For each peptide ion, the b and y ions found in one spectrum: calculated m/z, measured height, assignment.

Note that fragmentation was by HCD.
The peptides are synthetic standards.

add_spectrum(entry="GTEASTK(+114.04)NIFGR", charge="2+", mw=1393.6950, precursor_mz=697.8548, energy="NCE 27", mz_values=[1036.553,606.336,949.521,379.209,1107.591,848.474,232.140,288.119,618.820,669.344,518.780,554.299,159.076,359.156,175.119,1016.501,475.264,492.293,1236.633], intensity_values=[100,61,44,36,28,23,22,22,21,21,19,19,16,15,14,12,11,8,8], label=["y8","y5","y7","y3","y9","y6","y2","b3","y10^2","y11^2","y8^2","y9^2","b2","b4","y1","b9","y7^2","y4","y10"])

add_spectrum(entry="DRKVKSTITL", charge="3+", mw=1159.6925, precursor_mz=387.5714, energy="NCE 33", mz_values=[132.102,464.782,233.150,408.240,515.306,627.394,314.200,400.230,499.299,272.135,815.473,357.716,250.153], intensity_values=[100,73,45,40,20,16,14,11,11,6,6,4,1], label=["y1","b8^2","y2","b7^2","b9^2","b5","b5^2","b3","b4","b2","b7","b6^2","b4^2"])

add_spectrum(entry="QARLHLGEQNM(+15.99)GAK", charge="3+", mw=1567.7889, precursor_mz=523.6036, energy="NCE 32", mz_values=[606.347,303.677,850.372,574.302,360.219,147.113,453.251,664.308,676.330,388.730,517.281,793.351,275.171,469.288,963.456,482.232,536.250,720.872,218.150,711.849,719.431,356.204,647.820,905.495,422.207,685.354,550.761], intensity_values=[100,66,58,23,18,15,15,14,13,12,12,12,11,11,11,9,9,9,6,6,6,5,5,5,4,4,2], label=["b5","b5^2","y8","b10^2","b6^2","y1","b8^2","y6","b12^2","b7^2","b9^2","y7","y3","b4","y9","y9^2","y5","y13^2","y2","b13^2","b6","b3","b11^2","b8","y4","y12^2","y10^2"])